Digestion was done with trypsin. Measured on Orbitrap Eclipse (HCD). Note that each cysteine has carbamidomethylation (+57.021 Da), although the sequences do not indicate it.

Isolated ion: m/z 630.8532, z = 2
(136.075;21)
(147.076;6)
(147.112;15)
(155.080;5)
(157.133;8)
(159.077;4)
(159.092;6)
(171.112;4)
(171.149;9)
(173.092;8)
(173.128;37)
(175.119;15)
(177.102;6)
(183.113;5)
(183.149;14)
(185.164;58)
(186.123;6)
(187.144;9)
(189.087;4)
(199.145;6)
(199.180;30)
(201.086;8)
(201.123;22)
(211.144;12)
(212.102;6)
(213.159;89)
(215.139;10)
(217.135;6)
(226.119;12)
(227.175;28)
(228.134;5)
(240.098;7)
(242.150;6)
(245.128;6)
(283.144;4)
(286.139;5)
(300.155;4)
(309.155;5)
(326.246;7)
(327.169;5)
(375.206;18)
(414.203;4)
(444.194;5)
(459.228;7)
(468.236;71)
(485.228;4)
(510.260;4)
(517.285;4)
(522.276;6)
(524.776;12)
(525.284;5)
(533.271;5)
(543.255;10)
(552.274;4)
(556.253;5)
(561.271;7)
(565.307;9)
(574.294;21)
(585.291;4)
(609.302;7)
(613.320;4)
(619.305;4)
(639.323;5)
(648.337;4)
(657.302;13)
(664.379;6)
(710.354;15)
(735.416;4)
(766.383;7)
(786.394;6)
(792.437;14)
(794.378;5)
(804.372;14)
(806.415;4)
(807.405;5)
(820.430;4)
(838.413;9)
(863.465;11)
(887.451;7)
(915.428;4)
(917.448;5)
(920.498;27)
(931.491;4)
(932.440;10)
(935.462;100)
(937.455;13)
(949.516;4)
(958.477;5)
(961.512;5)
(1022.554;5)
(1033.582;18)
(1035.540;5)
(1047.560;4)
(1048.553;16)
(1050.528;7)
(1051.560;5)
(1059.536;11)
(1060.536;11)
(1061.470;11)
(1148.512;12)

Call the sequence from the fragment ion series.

Precursor m/z 630.8532, charge 2+, neutral mass 1259.692 Da.

The y series is read from the C-terminus and starts from water plus a proton (19.018):
y1 147.112: +128.094 = K
y3 375.206: +228.094 = tentatively D + L/I, or E + V, or M + P, or N + N, order unknown
y4 522.276: +147.070 = F
y5 609.302: +87.026 = S
y6 710.354: +101.052 = T
y7 838.413: +128.059 = Q
y8 935.462: +97.049 = P
y9 1048.553: +113.091 = L/I
Taking the last y ion from MH+ leaves 212.15 = tentatively L/I + V, order unknown

Beginning at a proton (1.007), read the b ions from the N-terminus:
b2 213.159: +212.152 = tentatively L/I + V, order unknown
b3 326.246: +113.087 = L/I

That gives [212.152]LPQTSF[228.094]K; these steps do not settle the rest. Leu and Ile weigh the same, so both are written L.

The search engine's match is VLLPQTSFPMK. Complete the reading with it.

212.152: VL, 212.152 by calculation
228.094: PM, 228.093 by calculation
The whole peptide comes to 1259.695 Da, against 1259.692 measured.

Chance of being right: 99%
Fragment assignments:
147.112  y1+
375.206  y3+
522.276  y4+
609.302  y5+
710.354  y6+
838.413  y7+
935.462  y8+
468.236  y8++
1048.553  y9+
524.776  y9++
213.159  b2+
326.246  b3+
917.448  y8-H2O+
459.228  y8-H2O++
185.164  a2+
309.155  int. PQT-H2O
327.169  int. PQT